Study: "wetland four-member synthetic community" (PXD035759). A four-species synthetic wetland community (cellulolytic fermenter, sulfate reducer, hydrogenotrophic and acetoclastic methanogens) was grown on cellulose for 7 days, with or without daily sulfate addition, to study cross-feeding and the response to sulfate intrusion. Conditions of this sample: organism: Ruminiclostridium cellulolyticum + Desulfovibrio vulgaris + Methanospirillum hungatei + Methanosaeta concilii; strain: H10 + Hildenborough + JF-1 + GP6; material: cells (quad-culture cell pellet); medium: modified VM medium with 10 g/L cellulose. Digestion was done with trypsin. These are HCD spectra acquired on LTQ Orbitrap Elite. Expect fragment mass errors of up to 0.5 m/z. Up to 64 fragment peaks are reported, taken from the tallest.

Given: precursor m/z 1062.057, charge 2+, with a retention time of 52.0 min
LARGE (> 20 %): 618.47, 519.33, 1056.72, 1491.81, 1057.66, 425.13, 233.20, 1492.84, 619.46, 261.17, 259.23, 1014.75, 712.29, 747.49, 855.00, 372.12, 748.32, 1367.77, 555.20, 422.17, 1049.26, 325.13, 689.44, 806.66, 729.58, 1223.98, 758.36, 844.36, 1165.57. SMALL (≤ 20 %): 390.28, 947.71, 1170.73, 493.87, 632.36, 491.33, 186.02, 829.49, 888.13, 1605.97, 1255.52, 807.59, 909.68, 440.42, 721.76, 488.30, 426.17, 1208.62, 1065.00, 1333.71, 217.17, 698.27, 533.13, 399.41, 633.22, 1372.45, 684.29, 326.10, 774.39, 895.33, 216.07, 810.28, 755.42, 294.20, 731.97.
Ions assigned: y2 = 294.20; y3 = 422.17; y5 = 618.47; y6 = 747.49; y9 = 1056.72; y10 = 1170.73; y11 = 1333.71; y13 = 1491.81; b2 = 261.17; b3 = 390.28; b4 = 519.33; b5 = 632.36; b6 = 689.44; y7-NH3 = 829.49; a2 = 233.20; a4 = 491.33; y5 13C = 619.46; y9 13C = 1057.66; y13 13C = 1492.84
Rank 1: FIEEIGTYNPIVEPVQFK 99%
Modified residues: none | Formula: C101H151N21O29 | Intensity explained: 43% | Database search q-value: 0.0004 | Organism: Ruminiclostridium cellulolyticum | Neutral mass: 2122.099 Da | Residues whose order the peaks leave open: F1-I2, P10-V12, P14-V15, F17-K18